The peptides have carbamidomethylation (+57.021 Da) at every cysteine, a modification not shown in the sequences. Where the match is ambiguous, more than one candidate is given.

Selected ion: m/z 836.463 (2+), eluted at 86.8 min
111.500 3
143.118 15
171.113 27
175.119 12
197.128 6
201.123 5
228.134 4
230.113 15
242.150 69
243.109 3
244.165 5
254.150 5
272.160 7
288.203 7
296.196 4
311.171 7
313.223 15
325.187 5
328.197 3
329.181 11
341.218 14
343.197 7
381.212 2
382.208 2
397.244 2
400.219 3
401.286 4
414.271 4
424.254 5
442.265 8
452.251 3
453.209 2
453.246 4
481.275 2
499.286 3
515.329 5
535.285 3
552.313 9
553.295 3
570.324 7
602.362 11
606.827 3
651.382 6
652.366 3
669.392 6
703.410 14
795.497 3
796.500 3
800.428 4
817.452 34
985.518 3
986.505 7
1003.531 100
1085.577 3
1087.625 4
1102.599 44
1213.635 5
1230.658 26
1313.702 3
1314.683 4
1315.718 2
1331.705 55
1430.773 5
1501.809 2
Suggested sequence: GLAVTQVWNTSNLLR (prob. 99%)
Elemental formula: C74H122N22O22
Calculated monoisotopic mass: 1670.9104 Da
Bond coverage: 13 of 14
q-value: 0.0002
Protein's organism: Phaffia rhodozyma
Stretches of unproven order: G1-L2
Matched peaks: {"a2": 143.118, "b2": 171.113, "y1": 175.119, "internal-VT": 201.123, "internal-QV": 228.134, "internal-TQ": 230.113, "b3": 242.150, "internal-AVT-H2O": 254.150, "internal-AVT": 272.160, "y2": 288.203, "internal-VTQ-H2O": 311.171, "a4": 313.223, "internal-VTQ": 329.181, "b4": 341.218, "internal-AVTQ": 400.219, "y3": 401.286, "a5": 414.271, "b5-H2O": 424.254, "b5": 442.265, "y4": 515.329, "b6-H2O": 552.313, "b6-NH3": 553.295, "b6": 570.324, "y5": 602.362, "y10-H2O²⁺": 606.827, "b7-H2O": 651.382, "b7-NH3": 652.366, "b7": 669.392, "y6": 703.410, "y7-NH3": 800.428, "y7": 817.452, "y8-H2O": 985.518, "y8-NH3": 986.505, "y8": 1003.531, "y9-NH3": 1085.577, "y9": 1102.599, "y10-NH3": 1213.635, "y10": 1230.658, "y11-H2O": 1313.702, "y11-NH3": 1314.683, "y11": 1331.705, "y12": 1430.773, "y13": 1501.809}

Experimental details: The sample comes from Phaffia rhodozyma. Sample details: strain: CBS 6938; material: cells; time: 12 h culture; extract: K-ε-GG ubiquitin remnant peptide enrichment. The proteins had been digested by trypsin. Instrument used: Q Exactive HF-X. Fragmentation used: HCD.